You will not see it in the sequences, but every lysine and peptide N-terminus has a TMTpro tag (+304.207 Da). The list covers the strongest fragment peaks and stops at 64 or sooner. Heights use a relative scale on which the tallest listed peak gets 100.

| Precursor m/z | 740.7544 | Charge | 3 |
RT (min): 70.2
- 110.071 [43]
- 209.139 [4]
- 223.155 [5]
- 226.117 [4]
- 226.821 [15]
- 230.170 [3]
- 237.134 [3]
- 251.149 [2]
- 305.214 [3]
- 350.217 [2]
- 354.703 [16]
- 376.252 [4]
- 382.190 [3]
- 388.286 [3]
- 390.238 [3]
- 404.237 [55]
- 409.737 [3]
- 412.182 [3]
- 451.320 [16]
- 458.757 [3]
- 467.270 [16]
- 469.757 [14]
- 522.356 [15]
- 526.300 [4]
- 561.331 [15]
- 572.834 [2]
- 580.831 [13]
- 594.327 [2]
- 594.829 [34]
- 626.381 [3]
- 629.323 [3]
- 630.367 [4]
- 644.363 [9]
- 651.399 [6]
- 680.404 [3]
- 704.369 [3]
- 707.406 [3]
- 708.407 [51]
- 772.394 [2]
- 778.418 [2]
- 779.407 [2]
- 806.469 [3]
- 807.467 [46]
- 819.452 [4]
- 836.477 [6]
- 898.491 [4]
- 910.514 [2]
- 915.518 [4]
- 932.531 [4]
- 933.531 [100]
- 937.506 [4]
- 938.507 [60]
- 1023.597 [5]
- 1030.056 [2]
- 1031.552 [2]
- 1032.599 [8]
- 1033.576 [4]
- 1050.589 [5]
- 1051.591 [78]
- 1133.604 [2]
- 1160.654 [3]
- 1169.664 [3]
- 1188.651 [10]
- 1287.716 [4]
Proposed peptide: AGQFVMLHVPQGEAK
Conf.: 99%
Modifications: only the fixed ones
Chemical formula: C88[13C]14H164N22[15N]4O26S
Explained intensity: 70%
Bond coverage: 11 of 14
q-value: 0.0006
Observed mass: 2219.241 Da
Order not fixed by the main ion series: G2-Q3, F4-V5, Q11-G12
Annotated peaks: 451.320 -> y1; 522.356 -> y2; 651.399 -> y3; 836.477 -> y5; 933.531 -> y6; 467.270 -> y6²⁺; 1032.599 -> y7; 1169.664 -> y8; 376.252 -> b1; 561.331 -> b3; 807.467 -> b5; 938.507 -> b6; 1051.591 -> b7; 1188.651 -> b8; 594.829 -> b8²⁺; 1287.716 -> b9; 644.363 -> b9²⁺; 819.452 -> y5-NH3; 409.737 -> y5-H2O²⁺; 915.518 -> y6-H2O; 458.757 -> y6-NH3²⁺; 1033.576 -> b7-H2O; 910.514 -> a6; 1023.597 -> a7; 1160.654 -> a8; 209.139 -> int HV-CO; 223.155 -> int LH-CO; 226.117 -> int PQ; 237.134 -> int HV; 251.149 -> int LH; 350.217 -> int LHV; 382.190 -> int MLH; 412.182 -> int PQGE; 110.071 -> imm H; 305.214 -> intact tag

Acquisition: Protease used: trypsin. Spectra from Orbitrap Fusion Lumos.